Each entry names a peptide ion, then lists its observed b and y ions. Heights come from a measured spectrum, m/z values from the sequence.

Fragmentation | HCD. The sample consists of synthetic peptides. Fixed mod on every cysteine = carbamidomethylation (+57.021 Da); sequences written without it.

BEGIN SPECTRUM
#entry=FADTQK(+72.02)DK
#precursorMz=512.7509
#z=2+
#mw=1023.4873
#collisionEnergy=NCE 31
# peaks
147.113  8.5 = y_1
219.113  46.0 = b_2
262.140  5.6 = y_2
295.661  0.8 = y_4^2+
334.140  12.5 = b_3
382.185  1.0 = b_6^2+
403.698  1.0 = y_6^2+
435.187  1.2 = b_4
439.217  0.4 = y_7^2+
462.256  15.5 = y_3
590.314  10.4 = y_4
691.362  25.9 = y_5
806.389  100.0 = y_6
877.426  53.5 = y_7
END SPECTRUM

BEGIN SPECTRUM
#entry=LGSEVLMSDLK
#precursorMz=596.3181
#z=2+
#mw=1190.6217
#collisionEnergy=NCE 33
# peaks
147.113  34.8 = y_1
171.113  4.0 = b_2
258.145  10.6 = b_3
387.187  3.8 = b_4
462.256  9.4 = y_4
486.256  4.4 = b_5
706.380  100.0 = y_6
805.449  65.7 = y_7
1021.523  10.7 = y_9
END SPECTRUM

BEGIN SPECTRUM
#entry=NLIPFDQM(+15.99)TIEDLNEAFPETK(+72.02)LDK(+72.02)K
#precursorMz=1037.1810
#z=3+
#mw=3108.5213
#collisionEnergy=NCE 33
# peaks
147.113  36.5 = y_1
228.134  73.3 = b_2
341.218  64.3 = b_3
347.229  29.7 = y_2
462.256  15.9 = y_3
551.803  14.5 = y_8^2+
775.456  11.6 = y_5
782.399  77.3 = y_12^2+
876.504  15.0 = y_6
1102.599  100.0 = y_8
1249.667  25.8 = y_9
1563.790  30.5 = y_12
END SPECTRUM

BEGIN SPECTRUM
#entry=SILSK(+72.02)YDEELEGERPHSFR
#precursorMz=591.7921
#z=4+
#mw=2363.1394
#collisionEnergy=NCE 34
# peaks
175.119  14.5 = y_1
201.123  45.0 = b_2
314.207  6.5 = b_3
322.169  1.4 = y_5^2+
322.187  2.6 = y_2
400.220  10.0 = y_6^2+
401.239  7.7 = b_4
409.219  2.2 = y_3
409.879  2.1 = y_10^3+
464.741  2.0 = y_7^2+
493.252  50.2 = y_8^2+
546.278  1.9 = y_4
557.773  56.3 = y_9^2+
614.315  45.3 = y_10^2+
643.331  13.7 = y_5
655.310  8.4 = y_15^3+
678.836  28.7 = y_11^2+
743.358  36.2 = y_12^2+
800.871  53.7 = y_13^2+
879.446  2.1 = b_7
882.403  100.0 = y_14^2+
978.471  3.3 = b_16^2+
982.461  17.8 = y_15^2+
1025.977  18.5 = y_16^2+
END SPECTRUM

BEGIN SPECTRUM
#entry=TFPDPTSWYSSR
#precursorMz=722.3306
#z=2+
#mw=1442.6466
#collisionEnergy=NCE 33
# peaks
175.119  36.5 = y_1
249.123  18.1 = b_2
346.176  3.8 = b_3
349.183  3.9 = y_3
492.233  37.1 = y_8^2+
512.246  12.7 = y_4
598.273  7.6 = y_10^2+
671.807  4.2 = y_11^2+
698.326  12.3 = y_5
785.358  21.2 = y_6
886.405  19.1 = y_7
983.458  100.0 = y_8
1098.485  12.7 = y_9
1195.538  31.2 = y_10
END SPECTRUM

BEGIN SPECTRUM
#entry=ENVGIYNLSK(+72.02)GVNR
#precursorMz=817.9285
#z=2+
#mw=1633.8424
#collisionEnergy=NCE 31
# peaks
175.119  49.8 = y_1
244.093  54.6 = b_2
289.162  19.3 = y_2
343.161  14.9 = b_3
400.183  17.4 = b_4
445.252  40.6 = y_4
513.267  13.1 = b_5
618.341  0.2 = y_10^2+
645.368  14.3 = y_5
696.386  4.4 = y_12^2+
732.400  52.1 = y_6
753.407  0.2 = y_13^2+
790.373  2.1 = b_7
845.484  25.8 = y_7
959.527  85.5 = y_8
990.489  0.3 = b_9
1122.590  100.0 = y_9
1292.696  37.8 = y_11
1391.764  6.1 = y_12
1460.738  1.1 = b_13
END SPECTRUM

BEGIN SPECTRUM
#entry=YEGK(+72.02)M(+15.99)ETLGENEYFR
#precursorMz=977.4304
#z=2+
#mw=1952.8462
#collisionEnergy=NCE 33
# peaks
175.119  23.1 = y_1
293.113  19.8 = b_2
322.187  12.6 = y_2
350.135  5.7 = b_3
485.251  17.9 = y_3
550.251  8.5 = b_4
614.293  7.1 = y_4
728.336  27.5 = y_5
802.867  2.8 = y_12^2+
826.329  2.4 = b_6
857.379  13.2 = y_6
914.400  100.0 = y_7
1027.484  60.7 = y_8
1128.532  56.8 = y_9
1226.525  3.4 = b_10
1257.575  53.7 = y_10
1404.610  24.3 = y_11
1604.726  2.7 = y_12
1661.748  4.8 = y_13
END SPECTRUM

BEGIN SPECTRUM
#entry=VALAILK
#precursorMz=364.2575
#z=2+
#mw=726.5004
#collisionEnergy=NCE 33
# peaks
147.113  58.9 = y_1
171.113  2.4 = b_2
260.197  54.2 = y_2
355.234  100.0 = b_4
373.281  33.0 = y_3
468.318  4.7 = b_5
END SPECTRUM

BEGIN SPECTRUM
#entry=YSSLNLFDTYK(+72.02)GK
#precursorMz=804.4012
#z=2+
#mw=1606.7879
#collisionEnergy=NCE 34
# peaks
147.113  17.3 = y_1
204.134  23.7 = y_2
251.103  21.4 = b_2
338.135  10.0 = b_3
404.250  60.5 = y_3
565.262  6.4 = b_5
567.314  24.4 = y_4
668.361  44.1 = y_5
678.346  7.1 = b_6
783.388  59.5 = y_6
930.457  100.0 = y_7
1041.489  7.9 = b_9
1043.541  50.1 = y_8
1157.584  54.0 = y_9
1270.668  6.2 = y_10
1357.700  14.7 = y_11
1444.732  9.6 = y_12
END SPECTRUM

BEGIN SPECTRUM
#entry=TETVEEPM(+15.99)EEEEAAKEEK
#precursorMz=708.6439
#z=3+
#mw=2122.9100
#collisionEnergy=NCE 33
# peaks
147.113  12.7 = y_1
203.103  68.9 = y_3^2+
231.098  64.9 = b_2
276.155  12.4 = y_2
332.145  18.2 = b_3
338.187  2.3 = y_6^2+
405.198  7.2 = y_3
431.214  3.4 = b_4
533.293  10.2 = y_4
604.330  8.1 = y_5
669.790  5.1 = y_11^2+
675.367  12.7 = y_6
689.299  1.9 = b_6
718.316  100.0 = y_12^2+
782.838  4.2 = y_13^2+
804.410  9.3 = y_7
847.359  10.0 = y_14^2+
896.893  3.9 = y_15^2+
933.452  13.8 = y_8
947.417  12.3 = y_16^2+
1062.495  10.7 = y_9
1191.538  13.2 = y_10
1338.573  3.5 = y_11
1435.626  20.2 = y_12
1564.668  2.8 = y_13
1693.711  2.4 = y_14
END SPECTRUM

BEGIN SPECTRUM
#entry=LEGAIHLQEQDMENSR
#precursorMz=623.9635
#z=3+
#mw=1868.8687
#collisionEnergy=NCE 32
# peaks
175.119  40.2 = y_1
243.134  86.8 = b_2
262.151  9.8 = y_2
300.155  19.5 = b_3
371.193  8.1 = b_4
376.194  24.2 = y_3
431.743  0.9 = b_8^2+
440.185  3.5 = y_7^2+
505.237  20.1 = y_4
568.735  5.5 = y_9^2+
617.807  1.2 = b_11^2+
621.336  15.0 = b_6
625.278  1.3 = y_10^2+
636.277  51.4 = y_5
683.327  2.4 = b_12^2+
693.807  55.7 = y_11^2+
734.420  2.5 = b_7
750.349  35.8 = y_12^2+
751.304  36.5 = y_6
785.868  7.1 = y_13^2+
814.378  100.0 = y_14^2+
878.900  35.1 = y_15^2+
991.521  4.5 = b_9
1008.405  25.2 = y_8
1136.464  33.0 = y_9
1234.606  3.4 = b_11
1249.548  35.0 = y_10
1386.607  15.1 = y_11
END SPECTRUM

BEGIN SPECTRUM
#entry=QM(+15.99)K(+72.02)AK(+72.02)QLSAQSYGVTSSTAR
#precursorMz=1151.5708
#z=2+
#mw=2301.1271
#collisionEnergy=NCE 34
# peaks
175.119  17.3 = y_1
246.156  10.6 = y_2
276.101  18.9 = b_2
434.236  10.3 = y_4
547.254  27.9 = b_4
622.315  41.0 = y_6
778.405  44.2 = y_8
941.469  37.7 = y_9
1028.501  33.9 = y_10
1156.559  42.5 = y_11
1227.596  39.5 = y_12
1314.628  100.0 = y_13
1427.713  50.8 = y_14
1555.771  52.7 = y_15
1755.887  17.7 = y_16
END SPECTRUM